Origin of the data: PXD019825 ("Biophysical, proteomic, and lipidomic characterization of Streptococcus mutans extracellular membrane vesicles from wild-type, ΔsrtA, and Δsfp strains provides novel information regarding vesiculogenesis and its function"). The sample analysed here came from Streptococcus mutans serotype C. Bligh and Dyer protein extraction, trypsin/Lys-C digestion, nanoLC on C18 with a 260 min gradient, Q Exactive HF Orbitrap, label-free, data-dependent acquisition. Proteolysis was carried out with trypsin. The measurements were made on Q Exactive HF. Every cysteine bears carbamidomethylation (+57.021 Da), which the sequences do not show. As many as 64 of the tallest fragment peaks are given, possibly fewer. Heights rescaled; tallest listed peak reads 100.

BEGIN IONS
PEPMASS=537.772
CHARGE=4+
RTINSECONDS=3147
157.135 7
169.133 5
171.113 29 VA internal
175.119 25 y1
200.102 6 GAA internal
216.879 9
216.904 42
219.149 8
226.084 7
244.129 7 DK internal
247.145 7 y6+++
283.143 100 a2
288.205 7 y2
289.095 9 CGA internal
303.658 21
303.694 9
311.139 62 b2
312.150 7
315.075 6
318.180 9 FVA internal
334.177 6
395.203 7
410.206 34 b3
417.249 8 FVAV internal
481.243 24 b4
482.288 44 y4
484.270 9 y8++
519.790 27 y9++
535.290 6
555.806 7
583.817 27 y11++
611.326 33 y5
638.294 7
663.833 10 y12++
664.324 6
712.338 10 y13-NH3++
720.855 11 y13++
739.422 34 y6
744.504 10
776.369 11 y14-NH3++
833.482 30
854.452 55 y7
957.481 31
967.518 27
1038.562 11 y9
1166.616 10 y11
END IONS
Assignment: YFVAVQNCGAALDKEGHLR (prob. 99%)
Mods: only the fixed ones | Formula: C94H146N28O28S | Monoisotopic mass: 2147.0582 Da | Intensity explained: 71% | Backbone bonds with an ion: 14 of 18 | Protein match: phosphoenolpyruvate carboxykinase (ATP) (IGS65_001645, A0AAX1K3W5) | Protein positions: 317-335 | Organism: Streptococcus mutans | Measured neutral mass: 2147.059 Da